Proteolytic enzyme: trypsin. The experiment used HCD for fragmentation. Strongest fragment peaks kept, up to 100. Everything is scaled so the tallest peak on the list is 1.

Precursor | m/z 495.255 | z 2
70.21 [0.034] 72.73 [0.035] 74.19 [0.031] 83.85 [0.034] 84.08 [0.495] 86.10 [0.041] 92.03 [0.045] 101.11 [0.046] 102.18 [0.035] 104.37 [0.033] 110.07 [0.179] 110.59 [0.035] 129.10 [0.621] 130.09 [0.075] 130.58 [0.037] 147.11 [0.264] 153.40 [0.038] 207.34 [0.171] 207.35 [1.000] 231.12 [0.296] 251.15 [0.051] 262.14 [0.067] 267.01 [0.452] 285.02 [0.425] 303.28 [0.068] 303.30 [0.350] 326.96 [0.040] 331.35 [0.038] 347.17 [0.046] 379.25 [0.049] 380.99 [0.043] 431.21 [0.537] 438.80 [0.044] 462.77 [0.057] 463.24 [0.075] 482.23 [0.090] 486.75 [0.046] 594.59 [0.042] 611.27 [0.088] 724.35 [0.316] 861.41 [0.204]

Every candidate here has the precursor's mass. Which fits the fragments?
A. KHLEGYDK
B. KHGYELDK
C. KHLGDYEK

It is A, KHLEGYDK. Matched b and y ion counts: 8 for A, 5 for B and 6 for C.

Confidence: 99%
Interpreted peaks:
imm. K-NH3 84.08
imm. L/I 86.10
a1+ 101.11
imm. H 110.07
y1-H2O+ 129.10
y1-NH3+ 130.09
y1+ 147.11
y2+ 262.14
b3+ 379.25
y7++ 431.21
y4+ 482.23
prec-NH3++ 486.75
y5+ 611.27
y6+ 724.35
y7+ 861.41